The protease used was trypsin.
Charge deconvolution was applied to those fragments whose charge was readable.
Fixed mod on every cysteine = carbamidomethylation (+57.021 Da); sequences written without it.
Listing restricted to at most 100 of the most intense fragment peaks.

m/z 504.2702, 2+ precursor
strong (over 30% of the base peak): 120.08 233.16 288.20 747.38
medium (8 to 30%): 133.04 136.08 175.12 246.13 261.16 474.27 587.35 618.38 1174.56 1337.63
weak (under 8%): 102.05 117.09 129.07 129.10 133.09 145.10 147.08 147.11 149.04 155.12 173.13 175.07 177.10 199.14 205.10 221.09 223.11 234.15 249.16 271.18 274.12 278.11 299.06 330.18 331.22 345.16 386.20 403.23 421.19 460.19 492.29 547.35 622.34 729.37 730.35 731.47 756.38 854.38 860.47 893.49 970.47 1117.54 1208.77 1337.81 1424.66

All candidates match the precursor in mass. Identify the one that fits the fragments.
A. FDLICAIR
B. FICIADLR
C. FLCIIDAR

FICIADLR, option B. Matched b and y ions: 3 for A, 9 for B and 7 for C.

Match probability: 99%
Explained peaks:
immonium F	120.08
immonium C(cam)	133.04
y(1)	175.12
a(2)	233.16
int IC-CO	246.13
b(2)	261.16
y(2)-NH3	271.18
int IC	274.12
y(2)	288.20
int CIA	345.16
y(3)-NH3	386.20
y(3)	403.23
b(3)	421.19
int CIAD	460.19
y(4)	474.27
y(5)	587.35
y(6)-H2O	729.37
y(6)-NH3	730.35
y(6)	747.38
y(7)	860.47